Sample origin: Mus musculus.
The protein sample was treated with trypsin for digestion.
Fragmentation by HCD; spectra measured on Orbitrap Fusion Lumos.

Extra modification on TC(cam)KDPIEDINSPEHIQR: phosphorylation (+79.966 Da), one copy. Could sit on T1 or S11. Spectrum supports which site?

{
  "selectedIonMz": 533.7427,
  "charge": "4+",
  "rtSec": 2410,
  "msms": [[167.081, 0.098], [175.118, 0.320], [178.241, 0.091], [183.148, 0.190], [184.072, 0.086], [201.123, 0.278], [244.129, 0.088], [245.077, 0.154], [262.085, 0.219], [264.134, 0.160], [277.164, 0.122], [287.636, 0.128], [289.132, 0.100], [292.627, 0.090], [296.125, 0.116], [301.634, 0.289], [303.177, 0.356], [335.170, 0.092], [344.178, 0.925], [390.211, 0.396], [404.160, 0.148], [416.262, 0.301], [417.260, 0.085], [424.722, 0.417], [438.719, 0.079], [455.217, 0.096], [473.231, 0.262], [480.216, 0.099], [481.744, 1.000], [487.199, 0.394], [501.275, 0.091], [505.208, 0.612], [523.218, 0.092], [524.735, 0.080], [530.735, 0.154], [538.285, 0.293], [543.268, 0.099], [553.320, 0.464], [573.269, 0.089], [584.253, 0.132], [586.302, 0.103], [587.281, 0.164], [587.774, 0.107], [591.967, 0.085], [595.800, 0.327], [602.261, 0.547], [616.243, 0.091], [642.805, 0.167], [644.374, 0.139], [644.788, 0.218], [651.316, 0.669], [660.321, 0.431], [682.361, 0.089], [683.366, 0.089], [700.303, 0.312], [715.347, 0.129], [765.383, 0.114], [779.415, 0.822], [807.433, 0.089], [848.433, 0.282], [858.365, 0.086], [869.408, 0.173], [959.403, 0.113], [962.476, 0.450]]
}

The peptide is TC(cam)KDPIEDINS(ph)PEHIQR, with the modification on S11. Compatible with b5^2 at 301.634, b4 at 505.208 and b5 at 602.261: S11. Not compatible: T1.

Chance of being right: 99%
Peak identities: 175.118 y1 +R | 303.177 y2 +Q | 416.262 y3 +I | 553.320 y4 +H | 277.164 y4^2 | 682.361 y5 +E | 779.415 y6 +P | 390.211 y6^2 | 530.735 y8^2 +NS(ph) | 644.788 y10^2 +DI | 262.085 b2 +TC(cam) | 505.208 b4 +KD | 602.261 b5 +P | 301.634 b5^2 | 715.347 b6 +I | 480.216 b8^2 +ED | 848.433 y7-H3PO4 | 424.722 y7-H3PO4^2 | 962.476 y8-H3PO4 | 481.744 y8-H3PO4^2 | 538.285 y9-H3PO4^2 | 595.800 y10-H3PO4^2 | 660.321 y11-H3PO4^2 | 700.303 y11-H2O^2 | 765.383 y13-H3PO4^2 | 487.199 b4-H2O | 584.253 b5-H2O | 292.627 b5-H2O^2 | 244.129 int(KD) | 245.077 int(ED) | 289.132 int(C(cam)K) | 404.160 int(C(cam)KD) | 455.217 int(DPIE)